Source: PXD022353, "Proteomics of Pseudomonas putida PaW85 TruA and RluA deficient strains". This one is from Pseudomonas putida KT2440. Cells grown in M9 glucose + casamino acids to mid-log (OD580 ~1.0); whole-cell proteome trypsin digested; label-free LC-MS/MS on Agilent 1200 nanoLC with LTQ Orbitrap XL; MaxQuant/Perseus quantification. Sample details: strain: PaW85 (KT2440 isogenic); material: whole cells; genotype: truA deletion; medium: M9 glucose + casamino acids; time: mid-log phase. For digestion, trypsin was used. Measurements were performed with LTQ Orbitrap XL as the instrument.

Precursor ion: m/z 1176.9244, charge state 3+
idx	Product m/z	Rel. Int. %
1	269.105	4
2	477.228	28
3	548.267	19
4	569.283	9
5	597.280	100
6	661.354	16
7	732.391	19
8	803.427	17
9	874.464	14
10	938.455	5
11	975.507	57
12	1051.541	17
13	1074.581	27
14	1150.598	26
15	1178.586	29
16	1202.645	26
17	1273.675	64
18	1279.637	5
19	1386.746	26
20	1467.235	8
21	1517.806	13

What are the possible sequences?
HMSQLPPFLVENGGVNSGFMIAQVTAAALASENK 99%

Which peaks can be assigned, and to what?
| m/z | ion |
|---|---|
| 477.228 | y4 |
| 548.267 | y5 |
| 661.354 | y6 |
| 732.391 | y7 |
| 803.427 | y8 |
| 874.464 | y9 |
| 975.507 | y10 |
| 1074.581 | y11 |
| 1202.645 | y12 |
| 1273.675 | y13 |
| 1386.746 | y14 |
| 1517.806 | y15 |
| 269.105 | b2 |
| 597.280 | b5 |
| 938.455 | b8 |
| 1051.541 | b9 |
| 1150.598 | b10 |
| 1279.637 | b11 |
| 569.283 | a5 |

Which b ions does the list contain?
b2, b5, b8, b9, b10 and b11.

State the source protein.
Histidine ammonia-lyase (hutH, Q88CZ7), residues 364 to 397.